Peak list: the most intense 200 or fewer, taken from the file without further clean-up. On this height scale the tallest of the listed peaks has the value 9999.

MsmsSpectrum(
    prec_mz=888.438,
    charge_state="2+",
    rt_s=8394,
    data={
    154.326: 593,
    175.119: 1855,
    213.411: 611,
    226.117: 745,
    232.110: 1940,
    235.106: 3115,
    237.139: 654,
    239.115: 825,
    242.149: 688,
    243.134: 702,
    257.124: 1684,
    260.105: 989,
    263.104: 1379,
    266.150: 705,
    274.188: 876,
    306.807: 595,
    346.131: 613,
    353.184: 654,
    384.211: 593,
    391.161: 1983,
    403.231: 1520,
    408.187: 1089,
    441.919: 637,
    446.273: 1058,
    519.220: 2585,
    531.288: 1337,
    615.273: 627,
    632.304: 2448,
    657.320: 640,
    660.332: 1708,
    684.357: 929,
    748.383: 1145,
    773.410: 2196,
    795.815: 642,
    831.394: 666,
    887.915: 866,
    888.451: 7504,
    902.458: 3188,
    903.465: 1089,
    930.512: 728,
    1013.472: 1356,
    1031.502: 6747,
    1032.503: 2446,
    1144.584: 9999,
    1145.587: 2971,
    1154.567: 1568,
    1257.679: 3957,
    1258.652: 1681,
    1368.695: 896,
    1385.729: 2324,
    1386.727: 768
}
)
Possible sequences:
1. DFQQLLEELEQEVR (secure)
Order not fixed by the main ion series: D1-F2
Ion assignments:
ion	m/z
y9	1144.584
y8	1031.502
y10	1257.679
y7	902.458
a2	235.106
y9 iso1	1145.587
b4	519.220
b5	632.304
y8 iso1	1032.503
y11	1385.729
y6	773.410
b3	391.161
y1	175.119
y5	660.332
internal QQ	257.124
y3	403.231
b2	263.104
y4	531.288
y7 iso1	903.465
y11-H2O(2+)	684.357
y11-NH3	1368.695
y2	274.188
y11 iso1	1386.727
internal LE	243.134
internal QL	242.149
b5-NH3	615.273

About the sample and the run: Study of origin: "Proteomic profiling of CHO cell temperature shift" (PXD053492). The sample comes from Cricetulus griseus. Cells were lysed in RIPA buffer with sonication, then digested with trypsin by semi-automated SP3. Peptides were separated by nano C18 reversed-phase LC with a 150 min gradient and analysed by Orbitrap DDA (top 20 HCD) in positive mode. Sample conditions: strain: CHO-K1 (monoclonal antibody producing); material: cells; medium: SFM-II; treatment: 37 °C (no shift). The sample was digested using trypsin. Instrument = Orbitrap Eclipse; fragmentation = HCD.